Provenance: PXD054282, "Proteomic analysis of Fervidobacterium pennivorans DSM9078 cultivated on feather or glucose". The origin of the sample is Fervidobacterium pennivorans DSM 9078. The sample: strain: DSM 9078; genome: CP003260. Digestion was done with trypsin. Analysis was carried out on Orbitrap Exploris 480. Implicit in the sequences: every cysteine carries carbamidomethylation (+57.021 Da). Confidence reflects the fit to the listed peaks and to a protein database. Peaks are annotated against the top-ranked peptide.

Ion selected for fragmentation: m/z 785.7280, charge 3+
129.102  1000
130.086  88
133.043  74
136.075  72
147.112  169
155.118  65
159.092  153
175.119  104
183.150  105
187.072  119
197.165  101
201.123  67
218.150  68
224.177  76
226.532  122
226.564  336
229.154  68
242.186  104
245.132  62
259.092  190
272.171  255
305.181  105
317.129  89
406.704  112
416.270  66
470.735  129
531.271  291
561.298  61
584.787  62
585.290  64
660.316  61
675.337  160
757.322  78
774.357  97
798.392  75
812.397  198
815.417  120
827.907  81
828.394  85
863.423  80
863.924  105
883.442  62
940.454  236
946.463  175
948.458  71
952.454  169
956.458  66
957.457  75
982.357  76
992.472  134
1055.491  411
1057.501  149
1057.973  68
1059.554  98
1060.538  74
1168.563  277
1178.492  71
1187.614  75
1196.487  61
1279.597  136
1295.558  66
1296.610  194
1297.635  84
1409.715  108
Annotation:
* 129.102 = y1-H2O
* 130.086 = y1-NH3
* 147.112 = y1
* 159.092 = immonium W
* 201.123 = y2-NH3
* 218.150 = y2
* 224.177 = b2-H2O
* 242.186 = b2
* 245.132 = internal-IM
* 305.181 = y3
* 317.129 = internal-ANM
* 406.704 = y8^2+
* 470.735 = y10^2+
* 561.298 = y6
* 584.787 = y12^2+
* 585.290 = y12^2+ isotope
* 675.337 = y7
* 798.392 = b7-NH3
* 812.397 = y8
* 815.417 = b7
* 827.907 = y16^2+
* 863.423 = y17^2+
* 863.924 = y17^2+ isotope
* 883.442 = y9
* 940.454 = y10
* 946.463 = b8
* 956.458 = y18^2+
* 1055.491 = y11
* 1057.501 = y20^2+
* 1059.554 = b9
* 1168.563 = y12
* 1187.614 = b10
* 1279.597 = y13-NH3
* 1296.610 = y13
* 1409.715 = y14
Top hit: KIMAWANMLQIDGAHNANASAK, firm
Modified residues: none
Chemical formula: C101H163N31O30S2
Calculated monoisotopic mass: 2354.1624 Da
Error: -0.1 ppm
Share of listed intensity explained: 62%
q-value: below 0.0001
Protein's organism: Fervidobacterium pennivorans
Measured neutral mass: 2354.162 Da